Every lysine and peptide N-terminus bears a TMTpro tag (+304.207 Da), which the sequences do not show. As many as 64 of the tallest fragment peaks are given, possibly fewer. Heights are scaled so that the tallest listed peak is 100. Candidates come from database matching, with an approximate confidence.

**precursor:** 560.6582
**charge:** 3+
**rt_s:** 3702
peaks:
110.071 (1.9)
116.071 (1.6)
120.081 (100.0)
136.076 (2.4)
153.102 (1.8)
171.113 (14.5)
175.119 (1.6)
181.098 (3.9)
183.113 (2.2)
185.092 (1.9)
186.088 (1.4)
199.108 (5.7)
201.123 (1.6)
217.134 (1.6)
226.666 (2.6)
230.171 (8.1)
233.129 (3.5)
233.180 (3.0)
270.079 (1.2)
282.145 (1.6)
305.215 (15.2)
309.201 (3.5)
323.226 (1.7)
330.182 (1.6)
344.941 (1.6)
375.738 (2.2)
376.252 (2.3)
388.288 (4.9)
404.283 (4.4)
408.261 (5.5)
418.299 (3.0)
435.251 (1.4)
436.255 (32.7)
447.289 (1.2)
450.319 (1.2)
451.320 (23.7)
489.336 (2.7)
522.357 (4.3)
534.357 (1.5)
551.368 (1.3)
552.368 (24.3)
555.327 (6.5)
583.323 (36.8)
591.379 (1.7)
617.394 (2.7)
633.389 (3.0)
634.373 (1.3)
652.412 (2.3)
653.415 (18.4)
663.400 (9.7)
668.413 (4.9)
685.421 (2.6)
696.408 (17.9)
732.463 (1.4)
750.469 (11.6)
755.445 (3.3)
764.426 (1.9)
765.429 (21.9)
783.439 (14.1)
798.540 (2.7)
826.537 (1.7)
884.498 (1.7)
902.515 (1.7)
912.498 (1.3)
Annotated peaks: 451.32 y1, 552.37 y2, 653.42 y3, 750.47 y4, 375.74 y4^2, 436.26 b1, 583.32 b2, 696.41 b3, 783.44 b4, 534.36 y2-H2O, 732.46 y4-H2O, 765.43 b4-H2O, 912.50 b5-H2O, 408.26 a1, 555.33 a2, 668.41 a3, 755.45 a4, 171.11 PT-CO internal, 181.10 PT-H2O internal, 183.11 LS-H2O internal, 199.11 PT internal, 201.12 LS internal, 120.08 F immonium, 305.22 tag ion
Putative IDs:
  MFLSFPTTK, firm
Modified residues: only the fixed ones | Explained intensity: 78% | Bond coverage: 8 of 8 | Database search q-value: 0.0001

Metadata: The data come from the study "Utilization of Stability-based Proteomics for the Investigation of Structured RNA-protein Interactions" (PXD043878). The sample analysed here came from Homo sapiens. Conditions of this sample: strain: LNCaP; material: nuclear lysate. The proteins had been digested by trypsin. These are HCD spectra acquired on Orbitrap Exploris 480.